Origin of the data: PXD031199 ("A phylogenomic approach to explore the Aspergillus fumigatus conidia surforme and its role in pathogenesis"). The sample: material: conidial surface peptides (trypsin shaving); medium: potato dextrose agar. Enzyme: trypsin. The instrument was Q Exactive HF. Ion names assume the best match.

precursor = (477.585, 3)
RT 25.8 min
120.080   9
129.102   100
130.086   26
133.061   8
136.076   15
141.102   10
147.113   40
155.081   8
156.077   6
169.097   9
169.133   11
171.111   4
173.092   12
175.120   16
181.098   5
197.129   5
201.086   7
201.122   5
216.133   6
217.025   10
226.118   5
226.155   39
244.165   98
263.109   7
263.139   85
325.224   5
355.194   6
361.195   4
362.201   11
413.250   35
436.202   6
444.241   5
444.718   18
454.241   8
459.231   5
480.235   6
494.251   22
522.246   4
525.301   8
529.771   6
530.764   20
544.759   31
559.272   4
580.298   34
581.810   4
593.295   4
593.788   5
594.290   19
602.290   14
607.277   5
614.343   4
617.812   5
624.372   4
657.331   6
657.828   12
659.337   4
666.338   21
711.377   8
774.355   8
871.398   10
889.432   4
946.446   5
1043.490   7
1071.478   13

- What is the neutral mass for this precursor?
  1429.733 Da, the result of (m/z minus 1.00728) times 3.

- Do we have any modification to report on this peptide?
  Nope.

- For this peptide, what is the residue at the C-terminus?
  That is lysine (K).

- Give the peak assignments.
  147.113 is y1 +K, 244.165 is y2 +P, 444.241 is y4 +AE, 559.272 is y5 +D, 617.812 is y10++, 666.338 is y11++ +P, 197.129 is b2 +VP, 494.251 is b8++, 529.771 is b9++ +A, 594.290 is b10++ +E, 129.102 is y1-H2O, 130.086 is y1-NH3, 226.155 is y2-H2O, 355.194 is y3-H2O, 657.331 is y11-H2O++, 657.828 is y11-NH3++, 169.133 is a2, 454.241 is internal-PAER, 136.076 is Imm-Y

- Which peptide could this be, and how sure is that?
  VPAERYRDAEPK (very strong)

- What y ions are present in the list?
  y1, y2, y4, y5, y10 and y11.

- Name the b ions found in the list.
  b2, b8, b9 and b10.

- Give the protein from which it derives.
  Hydrophobic surface binding protein A-domain-containing protein (ALT_0314, A0AAN6BRX2, Aspergillus lentulus), residues 147 to 158.